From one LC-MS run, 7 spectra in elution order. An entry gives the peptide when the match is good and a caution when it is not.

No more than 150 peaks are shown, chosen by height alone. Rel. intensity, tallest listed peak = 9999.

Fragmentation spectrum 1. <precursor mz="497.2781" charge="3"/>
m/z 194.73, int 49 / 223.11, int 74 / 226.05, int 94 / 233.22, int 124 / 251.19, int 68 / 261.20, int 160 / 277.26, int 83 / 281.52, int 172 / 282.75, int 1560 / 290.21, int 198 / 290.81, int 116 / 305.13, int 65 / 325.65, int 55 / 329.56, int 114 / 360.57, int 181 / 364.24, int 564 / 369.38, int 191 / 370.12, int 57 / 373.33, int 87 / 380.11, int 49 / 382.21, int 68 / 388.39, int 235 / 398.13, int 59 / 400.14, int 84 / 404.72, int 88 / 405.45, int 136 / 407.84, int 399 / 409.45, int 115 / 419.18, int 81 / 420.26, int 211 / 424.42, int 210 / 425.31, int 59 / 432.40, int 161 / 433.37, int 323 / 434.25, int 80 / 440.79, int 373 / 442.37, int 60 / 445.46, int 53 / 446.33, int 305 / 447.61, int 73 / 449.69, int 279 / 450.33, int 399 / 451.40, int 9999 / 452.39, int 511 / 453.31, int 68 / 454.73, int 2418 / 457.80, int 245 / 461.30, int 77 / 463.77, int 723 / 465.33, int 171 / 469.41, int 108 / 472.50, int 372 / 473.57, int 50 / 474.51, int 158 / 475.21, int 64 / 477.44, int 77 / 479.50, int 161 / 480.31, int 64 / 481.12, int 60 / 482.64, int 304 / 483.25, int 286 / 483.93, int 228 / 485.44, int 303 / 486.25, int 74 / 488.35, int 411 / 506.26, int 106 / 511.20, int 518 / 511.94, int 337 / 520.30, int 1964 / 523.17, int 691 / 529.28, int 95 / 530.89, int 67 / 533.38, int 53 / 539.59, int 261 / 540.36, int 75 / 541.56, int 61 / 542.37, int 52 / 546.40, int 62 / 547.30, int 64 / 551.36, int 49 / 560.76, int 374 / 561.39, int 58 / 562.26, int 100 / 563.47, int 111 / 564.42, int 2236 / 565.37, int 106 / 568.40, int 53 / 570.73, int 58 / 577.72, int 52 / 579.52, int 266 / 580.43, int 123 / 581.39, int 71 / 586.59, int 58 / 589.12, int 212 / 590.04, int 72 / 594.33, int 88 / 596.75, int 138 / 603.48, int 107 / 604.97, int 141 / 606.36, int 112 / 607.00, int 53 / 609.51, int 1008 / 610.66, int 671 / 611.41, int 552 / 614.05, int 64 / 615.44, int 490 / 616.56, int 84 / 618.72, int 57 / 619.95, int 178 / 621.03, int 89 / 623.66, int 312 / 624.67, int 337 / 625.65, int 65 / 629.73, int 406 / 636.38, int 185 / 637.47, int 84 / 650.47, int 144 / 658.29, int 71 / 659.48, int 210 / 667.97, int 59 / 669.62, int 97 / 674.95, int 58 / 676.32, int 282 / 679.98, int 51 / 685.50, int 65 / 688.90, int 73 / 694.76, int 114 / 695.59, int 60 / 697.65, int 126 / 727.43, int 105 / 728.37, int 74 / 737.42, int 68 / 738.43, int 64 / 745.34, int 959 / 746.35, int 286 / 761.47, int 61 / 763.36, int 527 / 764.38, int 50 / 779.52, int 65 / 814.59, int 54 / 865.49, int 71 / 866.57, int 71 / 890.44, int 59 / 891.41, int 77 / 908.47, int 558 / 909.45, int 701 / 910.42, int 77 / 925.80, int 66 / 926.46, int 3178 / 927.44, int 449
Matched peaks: y_1 +K[+304.2071] = 451.40; y_2 +L = 564.42; y_2^2 = 282.75; y_5^2 +ESY = 472.50; y_8^2 +ANT = 615.44; b_4 = 446.33; b_6 +TE = 676.32; b_7 +S = 763.36; b_8 +Y = 926.46; b_9^2 +L = 520.30; y_1-H2O = 433.37; b_7-H2O = 745.34; b_8-H2O^2 = 454.73; y_1-H2O iso1 = 434.25; y_1 iso1 = 452.39; y_2 iso1 = 565.37; b_7-H2O iso1 = 746.35; b_7 iso1 = 764.38; b_8 iso1 = 927.44
First choice: IFANTESYLK[+304.2071] - 0.99
Intensity explained: 55%
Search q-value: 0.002

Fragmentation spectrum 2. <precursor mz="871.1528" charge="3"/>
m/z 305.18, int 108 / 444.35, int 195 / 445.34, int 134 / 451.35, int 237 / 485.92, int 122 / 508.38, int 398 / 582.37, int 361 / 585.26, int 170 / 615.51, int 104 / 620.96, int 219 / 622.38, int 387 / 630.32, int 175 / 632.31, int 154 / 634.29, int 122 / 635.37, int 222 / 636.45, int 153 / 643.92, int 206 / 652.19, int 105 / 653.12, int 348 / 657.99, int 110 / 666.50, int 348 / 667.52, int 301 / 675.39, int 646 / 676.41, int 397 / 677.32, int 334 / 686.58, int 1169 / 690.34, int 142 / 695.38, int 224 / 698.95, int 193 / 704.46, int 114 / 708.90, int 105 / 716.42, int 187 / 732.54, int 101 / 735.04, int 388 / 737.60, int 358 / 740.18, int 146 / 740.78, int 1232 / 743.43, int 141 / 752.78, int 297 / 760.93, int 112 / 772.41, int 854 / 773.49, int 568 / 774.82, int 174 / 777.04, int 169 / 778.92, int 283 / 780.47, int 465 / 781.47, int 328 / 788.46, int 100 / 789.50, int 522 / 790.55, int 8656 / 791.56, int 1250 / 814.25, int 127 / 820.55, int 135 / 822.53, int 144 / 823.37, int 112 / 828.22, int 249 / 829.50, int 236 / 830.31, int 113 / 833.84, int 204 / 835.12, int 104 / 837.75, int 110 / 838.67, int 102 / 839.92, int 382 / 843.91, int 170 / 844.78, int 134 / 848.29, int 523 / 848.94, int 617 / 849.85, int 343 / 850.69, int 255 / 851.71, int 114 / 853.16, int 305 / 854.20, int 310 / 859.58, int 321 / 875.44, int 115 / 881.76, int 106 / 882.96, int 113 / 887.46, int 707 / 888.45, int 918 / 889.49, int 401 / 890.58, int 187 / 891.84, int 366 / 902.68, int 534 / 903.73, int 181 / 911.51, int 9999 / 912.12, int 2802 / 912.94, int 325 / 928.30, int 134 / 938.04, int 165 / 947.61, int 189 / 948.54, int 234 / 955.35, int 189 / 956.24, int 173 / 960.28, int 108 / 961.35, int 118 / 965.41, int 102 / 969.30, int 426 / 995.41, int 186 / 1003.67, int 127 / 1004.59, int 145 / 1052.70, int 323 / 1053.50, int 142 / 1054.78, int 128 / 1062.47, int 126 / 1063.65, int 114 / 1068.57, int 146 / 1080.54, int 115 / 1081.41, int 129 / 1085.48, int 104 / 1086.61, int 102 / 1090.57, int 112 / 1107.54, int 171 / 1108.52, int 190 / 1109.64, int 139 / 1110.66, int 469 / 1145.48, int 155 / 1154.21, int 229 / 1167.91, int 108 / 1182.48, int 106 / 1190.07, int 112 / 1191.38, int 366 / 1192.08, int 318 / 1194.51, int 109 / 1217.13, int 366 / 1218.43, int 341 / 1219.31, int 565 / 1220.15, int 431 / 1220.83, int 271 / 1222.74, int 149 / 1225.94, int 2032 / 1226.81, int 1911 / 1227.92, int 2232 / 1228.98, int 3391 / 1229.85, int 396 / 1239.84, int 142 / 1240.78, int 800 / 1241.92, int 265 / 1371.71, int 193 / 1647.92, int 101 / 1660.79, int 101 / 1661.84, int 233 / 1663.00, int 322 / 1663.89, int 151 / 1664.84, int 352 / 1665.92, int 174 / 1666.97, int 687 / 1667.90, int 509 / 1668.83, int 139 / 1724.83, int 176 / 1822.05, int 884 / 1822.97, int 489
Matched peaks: y_1 +K[+304.2071] = 451.35; y_2 +G = 508.38; y_3 +N = 622.38; y_5 +PA = 790.55; y_9^2 = 686.58; b_1 +[+304.2071]-K[+304.2071] = 737.60; b_5 = 1240.78; b_5^2 = 620.96; b_7^2 +RY = 780.47; b_8^2 +F = 854.20; b_9 +D = 1822.05; b_9^2 = 911.51; y_4-H2O = 675.39; y_6-H2O = 887.46; y_6-NH3 = 888.45; y_11^2 or y_5-H2O = 772.41; y_5 iso1 = 791.56; y_6-NH3 iso1 = 889.49; b_5 iso1 = 1241.92; b_9 iso1 = 1822.97
First choice: [+304.2071]-K[+304.2071]LW[+31.9898]GDRYFDPANGK[+304.2071] - 0.90
Intensity explained: 42%
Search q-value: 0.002

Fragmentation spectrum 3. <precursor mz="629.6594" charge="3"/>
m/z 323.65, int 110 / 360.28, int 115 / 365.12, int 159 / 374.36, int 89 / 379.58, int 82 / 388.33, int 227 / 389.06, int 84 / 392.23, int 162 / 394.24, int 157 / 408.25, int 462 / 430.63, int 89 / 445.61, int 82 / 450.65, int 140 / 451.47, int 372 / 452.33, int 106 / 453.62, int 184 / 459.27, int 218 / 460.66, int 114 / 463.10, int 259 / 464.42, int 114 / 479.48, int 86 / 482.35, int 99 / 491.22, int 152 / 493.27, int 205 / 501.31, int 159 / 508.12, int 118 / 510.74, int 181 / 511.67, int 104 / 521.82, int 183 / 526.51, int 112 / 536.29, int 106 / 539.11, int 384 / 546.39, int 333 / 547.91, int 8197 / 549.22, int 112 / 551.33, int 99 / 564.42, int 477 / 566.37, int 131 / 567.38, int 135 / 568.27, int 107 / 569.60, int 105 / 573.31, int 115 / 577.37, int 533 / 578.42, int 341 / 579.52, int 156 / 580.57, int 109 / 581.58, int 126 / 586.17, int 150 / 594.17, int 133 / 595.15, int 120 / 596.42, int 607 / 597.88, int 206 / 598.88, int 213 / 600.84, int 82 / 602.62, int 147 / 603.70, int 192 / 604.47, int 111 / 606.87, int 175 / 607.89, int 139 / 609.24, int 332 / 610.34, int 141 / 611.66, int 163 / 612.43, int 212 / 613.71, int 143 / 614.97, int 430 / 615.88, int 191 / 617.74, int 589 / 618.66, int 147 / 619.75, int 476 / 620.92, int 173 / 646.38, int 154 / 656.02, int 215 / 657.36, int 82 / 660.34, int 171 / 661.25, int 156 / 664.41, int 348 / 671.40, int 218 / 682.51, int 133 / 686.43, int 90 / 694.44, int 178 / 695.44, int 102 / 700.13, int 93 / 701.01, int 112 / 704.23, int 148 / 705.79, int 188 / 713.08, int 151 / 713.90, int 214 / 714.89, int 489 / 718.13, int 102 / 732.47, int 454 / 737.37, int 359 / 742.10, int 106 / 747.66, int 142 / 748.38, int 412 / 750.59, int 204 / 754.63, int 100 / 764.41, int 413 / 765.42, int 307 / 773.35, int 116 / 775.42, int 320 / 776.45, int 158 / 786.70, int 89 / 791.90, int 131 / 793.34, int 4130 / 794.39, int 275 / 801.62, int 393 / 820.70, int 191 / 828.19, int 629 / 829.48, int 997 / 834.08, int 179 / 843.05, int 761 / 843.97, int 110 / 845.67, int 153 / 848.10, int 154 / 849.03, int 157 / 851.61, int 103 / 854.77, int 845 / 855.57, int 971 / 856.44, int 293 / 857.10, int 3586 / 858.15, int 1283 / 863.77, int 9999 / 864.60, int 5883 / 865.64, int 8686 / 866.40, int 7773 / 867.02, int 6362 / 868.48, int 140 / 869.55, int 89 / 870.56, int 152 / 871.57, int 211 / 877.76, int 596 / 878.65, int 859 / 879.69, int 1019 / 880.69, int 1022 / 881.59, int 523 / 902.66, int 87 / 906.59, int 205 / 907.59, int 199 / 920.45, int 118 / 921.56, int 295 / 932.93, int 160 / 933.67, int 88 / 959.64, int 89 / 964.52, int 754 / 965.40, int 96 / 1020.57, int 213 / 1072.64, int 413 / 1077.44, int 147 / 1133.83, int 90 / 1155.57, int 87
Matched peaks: no assignments
First choice: unidentified

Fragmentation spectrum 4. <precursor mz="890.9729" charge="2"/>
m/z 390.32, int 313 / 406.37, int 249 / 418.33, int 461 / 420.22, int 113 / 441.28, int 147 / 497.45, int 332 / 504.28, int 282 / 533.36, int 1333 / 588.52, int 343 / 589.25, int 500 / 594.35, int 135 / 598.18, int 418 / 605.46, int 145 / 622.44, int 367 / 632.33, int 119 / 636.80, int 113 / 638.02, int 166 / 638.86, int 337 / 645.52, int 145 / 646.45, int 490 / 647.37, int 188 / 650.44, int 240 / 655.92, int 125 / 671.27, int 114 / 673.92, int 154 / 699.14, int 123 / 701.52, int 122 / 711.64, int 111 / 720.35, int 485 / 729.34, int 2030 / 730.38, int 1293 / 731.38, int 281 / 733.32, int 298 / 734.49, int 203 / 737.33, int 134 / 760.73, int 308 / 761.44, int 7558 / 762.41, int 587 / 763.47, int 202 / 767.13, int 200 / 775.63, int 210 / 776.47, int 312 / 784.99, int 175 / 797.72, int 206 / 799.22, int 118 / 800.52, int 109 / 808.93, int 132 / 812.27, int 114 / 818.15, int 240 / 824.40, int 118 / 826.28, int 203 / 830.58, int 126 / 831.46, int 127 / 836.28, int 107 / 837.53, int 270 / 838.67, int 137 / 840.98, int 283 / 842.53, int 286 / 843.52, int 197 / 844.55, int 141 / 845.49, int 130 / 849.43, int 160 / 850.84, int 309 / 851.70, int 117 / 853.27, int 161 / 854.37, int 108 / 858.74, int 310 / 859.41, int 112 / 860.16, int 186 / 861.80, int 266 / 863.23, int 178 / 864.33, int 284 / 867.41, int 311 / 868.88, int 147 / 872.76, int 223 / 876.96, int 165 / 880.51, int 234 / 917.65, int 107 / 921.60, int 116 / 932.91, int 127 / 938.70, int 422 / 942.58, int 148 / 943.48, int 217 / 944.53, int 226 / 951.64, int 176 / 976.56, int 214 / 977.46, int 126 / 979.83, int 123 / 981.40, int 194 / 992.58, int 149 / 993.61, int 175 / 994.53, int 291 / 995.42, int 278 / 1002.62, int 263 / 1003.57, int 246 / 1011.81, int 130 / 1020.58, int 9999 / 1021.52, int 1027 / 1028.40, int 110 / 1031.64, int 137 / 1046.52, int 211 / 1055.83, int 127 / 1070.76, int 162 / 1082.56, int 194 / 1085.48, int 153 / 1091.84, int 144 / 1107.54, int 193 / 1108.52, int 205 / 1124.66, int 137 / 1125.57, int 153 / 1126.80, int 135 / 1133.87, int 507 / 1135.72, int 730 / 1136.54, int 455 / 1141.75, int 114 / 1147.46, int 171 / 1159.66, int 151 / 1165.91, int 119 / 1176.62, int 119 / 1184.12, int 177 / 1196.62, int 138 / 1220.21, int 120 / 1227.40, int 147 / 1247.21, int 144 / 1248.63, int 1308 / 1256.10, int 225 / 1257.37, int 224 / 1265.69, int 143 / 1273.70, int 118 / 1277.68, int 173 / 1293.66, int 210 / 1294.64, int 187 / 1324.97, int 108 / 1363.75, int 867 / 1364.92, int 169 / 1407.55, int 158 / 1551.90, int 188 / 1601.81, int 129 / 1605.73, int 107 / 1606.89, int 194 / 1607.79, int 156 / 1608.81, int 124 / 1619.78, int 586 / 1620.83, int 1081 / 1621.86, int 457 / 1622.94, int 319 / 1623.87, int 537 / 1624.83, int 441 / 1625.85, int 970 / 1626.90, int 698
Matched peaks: y_4 = 622.44; y_8 = 1020.58; y_9 +D = 1135.72; y_10 +I = 1248.63; y_11 +D = 1363.75; b_1 +[+304.2071]-L = 418.33; b_2 +D = 533.36; b_3 +I = 646.45; b_4 +D = 761.44; b_7 +PST = 1046.52; y_3-NH3 = 504.28; y_8-H2O = 1002.62; a_1 = 390.32; b_3 iso1 = 647.37; b_4 iso1 = 762.41; y_8 iso1 = 1021.52; y_9 iso1 = 1136.54; y_11 iso1 = 1364.92
First choice: [+304.2071]-LDIDPSTITW[+31.9898]QR - 0.85; or none of these - 0.15
Intensity explained: 46%
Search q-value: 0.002

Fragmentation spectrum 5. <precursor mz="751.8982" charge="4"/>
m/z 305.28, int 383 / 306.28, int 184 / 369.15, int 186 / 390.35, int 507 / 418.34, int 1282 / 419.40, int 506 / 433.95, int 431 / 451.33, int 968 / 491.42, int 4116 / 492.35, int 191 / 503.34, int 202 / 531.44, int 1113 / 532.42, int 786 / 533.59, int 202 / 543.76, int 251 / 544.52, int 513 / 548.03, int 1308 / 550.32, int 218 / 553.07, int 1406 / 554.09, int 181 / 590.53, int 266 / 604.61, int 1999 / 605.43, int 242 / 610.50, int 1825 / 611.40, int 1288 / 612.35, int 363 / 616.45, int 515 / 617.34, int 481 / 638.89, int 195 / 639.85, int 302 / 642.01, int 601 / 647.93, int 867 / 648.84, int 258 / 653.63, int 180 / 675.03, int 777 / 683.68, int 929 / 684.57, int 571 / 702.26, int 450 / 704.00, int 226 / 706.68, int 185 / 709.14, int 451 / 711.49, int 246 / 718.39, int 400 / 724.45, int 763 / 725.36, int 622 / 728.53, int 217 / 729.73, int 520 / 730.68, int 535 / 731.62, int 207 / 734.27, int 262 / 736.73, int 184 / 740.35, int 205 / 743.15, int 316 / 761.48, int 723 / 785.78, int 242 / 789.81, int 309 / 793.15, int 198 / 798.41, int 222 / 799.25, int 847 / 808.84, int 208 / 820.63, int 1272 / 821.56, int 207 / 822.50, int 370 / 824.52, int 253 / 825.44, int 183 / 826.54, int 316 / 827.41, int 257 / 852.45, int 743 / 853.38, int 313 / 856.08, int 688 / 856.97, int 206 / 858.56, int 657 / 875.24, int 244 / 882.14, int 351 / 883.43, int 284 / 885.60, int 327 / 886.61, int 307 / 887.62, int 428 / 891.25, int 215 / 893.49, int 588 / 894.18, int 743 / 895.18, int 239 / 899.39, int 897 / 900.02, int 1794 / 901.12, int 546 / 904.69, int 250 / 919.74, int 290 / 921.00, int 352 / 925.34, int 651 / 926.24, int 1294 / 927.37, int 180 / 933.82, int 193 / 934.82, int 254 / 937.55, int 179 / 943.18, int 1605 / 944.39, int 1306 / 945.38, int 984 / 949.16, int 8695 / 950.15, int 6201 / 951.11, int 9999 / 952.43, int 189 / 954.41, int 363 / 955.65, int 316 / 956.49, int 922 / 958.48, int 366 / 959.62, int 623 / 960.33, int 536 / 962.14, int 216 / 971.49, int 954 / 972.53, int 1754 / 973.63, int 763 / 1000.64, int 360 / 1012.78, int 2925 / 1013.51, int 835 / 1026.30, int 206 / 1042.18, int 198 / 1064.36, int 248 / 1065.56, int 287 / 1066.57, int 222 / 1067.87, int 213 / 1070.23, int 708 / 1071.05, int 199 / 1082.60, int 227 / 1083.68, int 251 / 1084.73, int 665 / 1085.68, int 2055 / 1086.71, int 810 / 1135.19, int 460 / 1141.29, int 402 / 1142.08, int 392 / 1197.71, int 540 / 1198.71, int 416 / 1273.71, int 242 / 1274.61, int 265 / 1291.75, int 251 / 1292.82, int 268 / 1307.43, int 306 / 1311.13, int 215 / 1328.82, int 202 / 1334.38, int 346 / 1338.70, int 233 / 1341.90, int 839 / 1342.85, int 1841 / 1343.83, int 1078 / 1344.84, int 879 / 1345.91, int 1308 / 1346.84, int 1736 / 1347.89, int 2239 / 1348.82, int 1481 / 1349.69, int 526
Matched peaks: y_1 +K[+304.2071] = 451.33; y_3 +IC[+57.0215] = 724.45; y_6^2 +QTE[+21.9819] = 553.07; y_7^2 +D = 610.50; y_11^2 = 820.63; y_13^2 +SA = 899.39; y_15^2 +LI = 1012.78; b_3^2 +[+304.2071]-K[+304.2071]ED = 491.42; b_4^2 +L = 548.03; b_5^2 +I = 604.61; b_6^2 +S = 647.93; b_7^2 +A = 683.68; b_12^2 = 951.11; b_7-H2O = 1347.89
First choice: [+304.2071]-K[+304.2071]EDLISAFGTDDQTEIC[+57.0215]K[+304.2071] + a sodium ion in place of a proton (+21.982 Da) (site open) - 0.90

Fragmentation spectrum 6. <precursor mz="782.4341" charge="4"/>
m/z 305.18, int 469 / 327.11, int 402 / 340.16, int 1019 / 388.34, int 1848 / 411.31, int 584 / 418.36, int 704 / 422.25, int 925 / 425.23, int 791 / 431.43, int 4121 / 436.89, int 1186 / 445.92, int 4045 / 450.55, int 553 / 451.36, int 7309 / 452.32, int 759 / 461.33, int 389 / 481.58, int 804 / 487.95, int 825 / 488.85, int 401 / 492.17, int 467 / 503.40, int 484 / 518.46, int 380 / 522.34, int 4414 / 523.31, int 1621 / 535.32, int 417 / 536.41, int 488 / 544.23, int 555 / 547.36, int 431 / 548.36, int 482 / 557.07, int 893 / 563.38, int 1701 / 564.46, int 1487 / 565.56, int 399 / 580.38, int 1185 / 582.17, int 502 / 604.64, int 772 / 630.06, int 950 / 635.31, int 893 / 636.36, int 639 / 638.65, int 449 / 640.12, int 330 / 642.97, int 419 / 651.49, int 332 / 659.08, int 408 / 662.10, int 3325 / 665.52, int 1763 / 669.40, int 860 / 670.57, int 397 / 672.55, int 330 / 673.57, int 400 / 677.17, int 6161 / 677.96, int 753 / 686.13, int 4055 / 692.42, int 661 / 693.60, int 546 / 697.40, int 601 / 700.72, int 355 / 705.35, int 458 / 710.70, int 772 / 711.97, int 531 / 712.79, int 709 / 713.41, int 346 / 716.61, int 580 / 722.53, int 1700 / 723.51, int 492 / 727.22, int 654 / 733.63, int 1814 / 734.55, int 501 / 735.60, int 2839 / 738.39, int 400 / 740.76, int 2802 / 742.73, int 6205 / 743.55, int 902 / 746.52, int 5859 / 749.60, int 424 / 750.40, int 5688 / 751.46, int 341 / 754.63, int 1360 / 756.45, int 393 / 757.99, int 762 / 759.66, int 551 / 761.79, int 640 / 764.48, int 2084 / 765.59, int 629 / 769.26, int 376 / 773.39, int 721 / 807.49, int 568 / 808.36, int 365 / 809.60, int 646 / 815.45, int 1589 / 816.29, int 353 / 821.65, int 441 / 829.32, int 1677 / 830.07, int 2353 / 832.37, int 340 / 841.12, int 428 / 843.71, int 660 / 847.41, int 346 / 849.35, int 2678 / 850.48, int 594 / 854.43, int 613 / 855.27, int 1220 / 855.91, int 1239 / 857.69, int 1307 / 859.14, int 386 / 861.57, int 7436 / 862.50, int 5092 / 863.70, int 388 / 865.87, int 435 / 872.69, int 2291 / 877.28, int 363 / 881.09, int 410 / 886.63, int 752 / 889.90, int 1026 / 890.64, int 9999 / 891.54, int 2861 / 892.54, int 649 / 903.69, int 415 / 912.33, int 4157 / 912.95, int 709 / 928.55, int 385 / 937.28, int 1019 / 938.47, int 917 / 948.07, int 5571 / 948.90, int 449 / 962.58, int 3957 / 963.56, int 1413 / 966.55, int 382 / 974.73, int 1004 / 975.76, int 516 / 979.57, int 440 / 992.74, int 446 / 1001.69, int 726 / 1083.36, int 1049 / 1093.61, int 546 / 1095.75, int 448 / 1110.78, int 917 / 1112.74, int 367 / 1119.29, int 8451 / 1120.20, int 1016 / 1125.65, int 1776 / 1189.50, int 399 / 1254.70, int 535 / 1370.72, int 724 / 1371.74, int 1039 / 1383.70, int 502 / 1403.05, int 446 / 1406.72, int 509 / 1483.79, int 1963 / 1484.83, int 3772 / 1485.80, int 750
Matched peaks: y_1 +K[+304.2071] = 451.36; y_2 +I = 564.46; y_3 +T = 665.52; y_5 +PQ = 890.64; y_5^2 = 445.92; y_6^2 +K[+304.2071] = 662.10; y_7^2 +F = 735.60; y_8^2 +C[+57.0215] = 815.45; y_9^2 +N = 872.69; y_10^2 +E = 937.28; y_11^2 +E = 1001.69; y_12^2 +Y = 1083.36; b_1 +[+304.2071]-I = 418.36; b_3 +W[+31.9898]N = 750.40; b_4 +V = 849.35; b_5 +I = 962.58; b_6 +Y = 1125.65; b_6^2 = 563.38; b_7 +E = 1254.70; b_8 +E = 1383.70; b_10^2 +NC[+57.0215] = 829.32; b_12^2 +FK[+304.2071] = 1119.29; y_2-NH3 = 547.36; a_3 or y_12^3 = 722.53; y_1 iso1 = 452.32; y_2 iso1 = 565.56; b_3 iso1 = 751.46; b_4 iso1 = 850.48; y_5 iso1 = 891.54; b_5 iso1 = 963.56
First choice: [+304.2071]-IW[+31.9898]NVIYEENC[+57.0215]FK[+304.2071]PQTIK[+304.2071] - 0.90
Intensity explained: 36%
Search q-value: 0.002

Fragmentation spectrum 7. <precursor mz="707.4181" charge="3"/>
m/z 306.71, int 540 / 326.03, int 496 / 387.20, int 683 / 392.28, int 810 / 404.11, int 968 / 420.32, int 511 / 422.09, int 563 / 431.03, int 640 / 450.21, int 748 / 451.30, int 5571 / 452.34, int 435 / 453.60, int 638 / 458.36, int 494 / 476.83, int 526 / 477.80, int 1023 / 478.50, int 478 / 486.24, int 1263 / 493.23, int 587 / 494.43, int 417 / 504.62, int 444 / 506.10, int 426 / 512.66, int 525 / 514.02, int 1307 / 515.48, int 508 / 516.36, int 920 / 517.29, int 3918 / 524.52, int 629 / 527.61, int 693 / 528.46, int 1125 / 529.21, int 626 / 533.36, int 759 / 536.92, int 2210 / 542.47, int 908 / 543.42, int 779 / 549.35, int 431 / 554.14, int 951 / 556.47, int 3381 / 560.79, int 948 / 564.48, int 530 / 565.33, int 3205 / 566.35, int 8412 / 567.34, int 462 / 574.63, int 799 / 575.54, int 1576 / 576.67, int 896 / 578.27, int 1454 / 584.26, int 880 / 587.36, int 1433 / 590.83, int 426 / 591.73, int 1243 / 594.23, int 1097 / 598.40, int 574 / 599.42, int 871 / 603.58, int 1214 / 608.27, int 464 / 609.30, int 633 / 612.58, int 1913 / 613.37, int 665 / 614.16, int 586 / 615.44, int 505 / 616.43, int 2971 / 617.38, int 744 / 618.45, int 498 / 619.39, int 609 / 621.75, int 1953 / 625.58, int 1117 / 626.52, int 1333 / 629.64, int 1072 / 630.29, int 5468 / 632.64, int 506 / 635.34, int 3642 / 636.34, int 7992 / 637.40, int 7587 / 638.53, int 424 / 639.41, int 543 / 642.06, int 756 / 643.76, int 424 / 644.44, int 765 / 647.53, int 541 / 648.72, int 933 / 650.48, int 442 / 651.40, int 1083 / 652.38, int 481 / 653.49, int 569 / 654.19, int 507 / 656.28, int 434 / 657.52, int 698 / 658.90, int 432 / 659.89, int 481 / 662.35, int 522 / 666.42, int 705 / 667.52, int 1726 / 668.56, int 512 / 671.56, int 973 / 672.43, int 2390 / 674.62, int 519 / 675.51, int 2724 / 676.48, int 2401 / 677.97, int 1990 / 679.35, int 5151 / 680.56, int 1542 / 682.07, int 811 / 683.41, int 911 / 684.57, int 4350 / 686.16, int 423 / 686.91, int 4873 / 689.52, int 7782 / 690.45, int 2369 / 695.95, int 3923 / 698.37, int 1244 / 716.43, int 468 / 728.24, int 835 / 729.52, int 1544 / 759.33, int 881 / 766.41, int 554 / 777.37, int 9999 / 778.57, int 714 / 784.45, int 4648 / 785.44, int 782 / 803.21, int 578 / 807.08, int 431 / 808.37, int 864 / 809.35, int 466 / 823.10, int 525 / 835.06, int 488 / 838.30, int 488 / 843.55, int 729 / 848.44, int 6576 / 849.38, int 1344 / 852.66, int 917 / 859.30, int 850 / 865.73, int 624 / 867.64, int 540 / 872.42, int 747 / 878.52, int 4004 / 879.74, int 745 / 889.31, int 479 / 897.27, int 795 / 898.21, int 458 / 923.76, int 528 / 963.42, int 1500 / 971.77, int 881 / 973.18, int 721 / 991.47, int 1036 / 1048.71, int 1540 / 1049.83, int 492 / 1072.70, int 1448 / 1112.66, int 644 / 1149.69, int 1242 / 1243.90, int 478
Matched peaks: y_3 +VLR = 387.20; y_4 +E = 516.36; y_5 +A = 587.36; y_6 +W[+3.9949] = 777.37; y_7 +T = 878.52; y_8 +I = 991.47; y_9 +G = 1048.71; y_10 +T = 1149.69; y_10^2 = 575.54; y_15^2 = 859.30; b_1 +[+304.2071]-V = 404.11; b_2 +L = 517.29; b_3 +V = 616.43; b_4 +L = 729.52; b_5 +N = 843.55; b_6 +Q = 971.77; b_7 +T = 1072.70; b_8^2 +G = 565.33; b_9^2 +I = 621.75; b_10^2 +T = 672.43; b_8-H2O^2 = 556.47; b_3 iso1 = 617.38; y_6 iso1 = 778.57; y_9 iso1 = 1049.83
First choice: [+304.2071]-VLVLNQTGITW[+3.9949]AEVLR - 0.90
Intensity explained: 23%
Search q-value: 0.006

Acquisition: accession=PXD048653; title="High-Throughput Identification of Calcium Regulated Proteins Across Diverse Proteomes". The origin of the sample is Homo sapiens. Sample details: strain: HEK293T; material: cell lysate, soluble fraction after heating; treatment: thermal gradient 42-62 °C (PISA); fraction: 3. Enzymatic digestion was performed using trypsin. Spectra from Orbitrap Eclipse, fragmentation method CID. MS2 resolution: low (0.5 m/z tolerance).